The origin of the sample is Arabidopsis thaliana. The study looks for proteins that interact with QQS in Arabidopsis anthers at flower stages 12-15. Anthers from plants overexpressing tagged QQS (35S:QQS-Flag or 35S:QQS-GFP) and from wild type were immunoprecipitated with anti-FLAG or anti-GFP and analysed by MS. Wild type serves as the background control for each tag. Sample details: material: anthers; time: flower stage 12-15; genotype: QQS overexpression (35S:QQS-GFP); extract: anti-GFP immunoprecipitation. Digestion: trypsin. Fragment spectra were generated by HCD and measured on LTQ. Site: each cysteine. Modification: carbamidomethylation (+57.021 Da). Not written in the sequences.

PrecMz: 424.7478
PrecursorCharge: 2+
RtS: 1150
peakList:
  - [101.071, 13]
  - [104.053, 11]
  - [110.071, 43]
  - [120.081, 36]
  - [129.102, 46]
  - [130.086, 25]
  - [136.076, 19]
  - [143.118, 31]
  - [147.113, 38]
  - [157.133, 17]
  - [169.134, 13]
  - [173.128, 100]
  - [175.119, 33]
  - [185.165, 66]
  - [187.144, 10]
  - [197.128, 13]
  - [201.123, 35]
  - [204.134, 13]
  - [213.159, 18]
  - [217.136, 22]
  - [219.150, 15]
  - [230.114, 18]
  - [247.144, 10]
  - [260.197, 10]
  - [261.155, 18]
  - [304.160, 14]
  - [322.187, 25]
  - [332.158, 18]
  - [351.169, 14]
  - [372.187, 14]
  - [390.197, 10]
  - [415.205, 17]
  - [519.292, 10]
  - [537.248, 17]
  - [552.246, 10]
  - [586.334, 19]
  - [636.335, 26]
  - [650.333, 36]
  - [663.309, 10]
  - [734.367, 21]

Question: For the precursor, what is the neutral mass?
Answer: Using (m/z − 1.00728) × 2, the mass is 847.481 Da.

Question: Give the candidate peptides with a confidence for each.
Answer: IVFVENK - 90% / LVFVENK - 5%

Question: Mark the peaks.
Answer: 120.081 Imm-F | 129.102 y1-H2O | 130.086 y1-NH3 | 147.113 y1 | 185.165 a2 | 213.159 b2 | 261.155 y2 | 372.187 y3-H2O | 390.197 y3 | 636.335 y5

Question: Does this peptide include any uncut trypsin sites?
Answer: Zero missed sites.

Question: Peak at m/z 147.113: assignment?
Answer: m/z: 147.113 | Ion: y1 | Description: the last residue (K), charge 1+

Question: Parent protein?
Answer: CRAL-TRIO domain-containing protein (At1g01630, A0A178W2W3), residues 218 to 224; number of other genes with the same peptide: 6.